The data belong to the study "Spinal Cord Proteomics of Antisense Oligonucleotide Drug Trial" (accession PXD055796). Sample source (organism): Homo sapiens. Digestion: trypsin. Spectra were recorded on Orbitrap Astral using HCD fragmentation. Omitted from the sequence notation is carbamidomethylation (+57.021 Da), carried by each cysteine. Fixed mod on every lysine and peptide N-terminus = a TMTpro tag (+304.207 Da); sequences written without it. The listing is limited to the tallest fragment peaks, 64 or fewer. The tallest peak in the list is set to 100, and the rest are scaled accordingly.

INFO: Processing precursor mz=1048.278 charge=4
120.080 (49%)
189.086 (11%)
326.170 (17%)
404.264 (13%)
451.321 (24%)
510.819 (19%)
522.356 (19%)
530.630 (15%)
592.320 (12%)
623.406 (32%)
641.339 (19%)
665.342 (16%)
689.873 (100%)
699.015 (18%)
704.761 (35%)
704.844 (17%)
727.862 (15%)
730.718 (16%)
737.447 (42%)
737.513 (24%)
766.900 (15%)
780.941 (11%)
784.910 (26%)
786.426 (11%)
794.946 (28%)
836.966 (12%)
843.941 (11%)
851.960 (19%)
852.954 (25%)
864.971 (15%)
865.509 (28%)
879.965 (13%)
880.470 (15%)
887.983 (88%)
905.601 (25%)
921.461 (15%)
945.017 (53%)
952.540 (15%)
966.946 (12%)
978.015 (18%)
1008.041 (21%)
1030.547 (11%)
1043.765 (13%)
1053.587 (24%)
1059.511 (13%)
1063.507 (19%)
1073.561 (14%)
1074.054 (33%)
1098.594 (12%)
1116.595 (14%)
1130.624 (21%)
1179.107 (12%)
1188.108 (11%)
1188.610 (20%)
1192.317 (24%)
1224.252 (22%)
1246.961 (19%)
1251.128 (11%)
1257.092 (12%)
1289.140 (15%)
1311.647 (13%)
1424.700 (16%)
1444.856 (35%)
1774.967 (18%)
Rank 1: KPADDQDPIDALSGDLDSCPSTTETSQNTAK (high, 99%)
Chemical formula: C156[13C]21H288N40[15N]6O67S | Monoisotopic mass: 4189.0790 Da | Matched intensity: 52% | Backbone bonds with an ion: 17 of 30 | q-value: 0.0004
Ion assignments: 451.321 [y_1], 522.356 [y_2], 623.406 [y_3], 737.447 [y_4], 865.509 [y_5], 952.540 [y_6], 1053.587 [y_7], 784.910 [y_12²⁺], 737.513 [b_1], 905.601 [b_3], 510.819 [b_4²⁺], 689.873 [b_7²⁺], 794.946 [b_9²⁺], 1774.967 [b_11], 887.983 [b_11²⁺], 1074.054 [b_15²⁺], 1130.624 [b_16²⁺], 1188.108 [b_17²⁺], 1311.647 [b_19²⁺], 727.862 [y_11-NH3²⁺], 786.426 [b_9-NH3²⁺], 843.941 [b_10-NH3²⁺], 1008.041 [b_14-NH3²⁺], 1179.107 [b_17-H2O²⁺], 1043.765 [precursor-H2O⁴⁺], 189.086 [internal-ST], 326.170 [internal-DPI], 1188.610 [b_17²⁺ M+1]